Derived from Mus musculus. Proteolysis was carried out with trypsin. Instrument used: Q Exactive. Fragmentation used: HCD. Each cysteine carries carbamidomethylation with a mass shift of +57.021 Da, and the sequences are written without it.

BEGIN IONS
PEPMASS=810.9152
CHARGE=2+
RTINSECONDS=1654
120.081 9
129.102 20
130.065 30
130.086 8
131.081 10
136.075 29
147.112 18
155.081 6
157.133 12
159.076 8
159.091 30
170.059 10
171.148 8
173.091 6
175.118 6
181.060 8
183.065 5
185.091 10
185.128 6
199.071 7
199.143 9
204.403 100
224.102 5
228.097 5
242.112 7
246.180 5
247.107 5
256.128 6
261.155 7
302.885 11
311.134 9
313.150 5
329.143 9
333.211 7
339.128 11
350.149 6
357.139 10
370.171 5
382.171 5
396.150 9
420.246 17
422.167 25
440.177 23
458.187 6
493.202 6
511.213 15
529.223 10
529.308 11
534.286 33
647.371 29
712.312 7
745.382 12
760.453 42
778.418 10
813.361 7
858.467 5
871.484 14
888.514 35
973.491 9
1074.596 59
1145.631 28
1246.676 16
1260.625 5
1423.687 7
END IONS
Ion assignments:
* 1074.596 = y9
* 760.453 = y7
* 888.514 = y8
* 534.286 = y5
* 159.091 = Imm-W
* 647.371 = y6
* 1145.631 = y10
* 129.102 = y1-H2O
* 147.112 = y1
* 420.246 = y4
* 1246.676 = y11
* 871.484 = y8-NH3
* 357.139 = b4-H2O
* 529.223 = b6-H2O
* 131.081 = int(GT-CO)
* 159.076 = int(GT)
* 130.086 = y1-NH3
* 199.071 = b2-H2O
* 333.211 = y3
* 173.091 = int(TA)
* 155.081 = int(TA-H2O)
* 458.187 = b5-H2O
* 246.180 = y2
Sequence: ESGTTAWQLINSSVK
Assignment confidence: 0.99
Next best: none in contention
Mods: none
Chemical formula: C70H113N19O25
Calculated monoisotopic mass: 1619.8155 Da
Precursor mass error: +0.2 ppm
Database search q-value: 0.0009
Protein: Titin (Ttn, A2ASS6)
Residues: 30571-30585
Species: Mus musculus
Observed mass: 1619.816 Da
Another precursor seems to contribute: VVYWTDISEPSIGR (2+, m/z 811.41): y1 175.118, b2 199.143, y5 529.308, y7 745.382, y8 858.467, y9 973.491, y11 1260.625, y12 1423.687